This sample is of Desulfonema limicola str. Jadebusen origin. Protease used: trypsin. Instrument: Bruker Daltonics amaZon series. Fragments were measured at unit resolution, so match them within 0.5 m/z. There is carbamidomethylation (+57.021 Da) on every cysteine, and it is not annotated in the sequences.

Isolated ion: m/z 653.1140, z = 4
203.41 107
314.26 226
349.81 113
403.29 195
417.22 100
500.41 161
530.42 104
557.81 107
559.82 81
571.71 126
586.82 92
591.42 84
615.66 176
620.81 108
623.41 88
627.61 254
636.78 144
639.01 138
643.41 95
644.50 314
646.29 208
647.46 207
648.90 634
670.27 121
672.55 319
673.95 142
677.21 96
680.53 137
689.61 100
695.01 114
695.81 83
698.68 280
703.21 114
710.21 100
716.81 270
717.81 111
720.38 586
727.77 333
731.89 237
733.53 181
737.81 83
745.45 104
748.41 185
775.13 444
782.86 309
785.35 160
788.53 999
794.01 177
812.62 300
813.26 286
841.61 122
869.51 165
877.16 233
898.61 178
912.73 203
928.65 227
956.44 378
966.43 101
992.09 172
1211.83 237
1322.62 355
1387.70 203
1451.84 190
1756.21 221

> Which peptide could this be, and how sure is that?
FVTGSLHVDYLRPTPIDAPLELR
Conf.: high, 99%
Also possible: none found

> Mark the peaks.
203.41 [b4^2], 314.26 [y5^2], 349.81 [y6^2], 417.22 [y3], 530.42 [y4], 627.61 [y5], 648.90 [precursor-H2O^4], 680.53 [y6-H2O or y12-H2O^2], 689.61 [y12^2], 695.01 [b12^2], 698.68 [y6], 731.89 [b20^3], 775.13 [b21^3], 788.53 [y21^3], 794.01 [b14^2], 812.62 [b22^3], 841.61 [b8], 928.65 [a9], 956.44 [b9 or b17^2], 992.09 [b18^2]

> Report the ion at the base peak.
For m/z 788.53, the assignment is y21^3: the last 21 residues (TGSLHVDYLRPTPIDAPLELR), charge 3+.

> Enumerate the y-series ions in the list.
y3, y4, y5, y6, y12 and y21.

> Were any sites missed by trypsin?
Missed sites: 0.

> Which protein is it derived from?
Thioesterase superfamily protein (dnl_52400, A0A975BCV5), residues 93 to 115.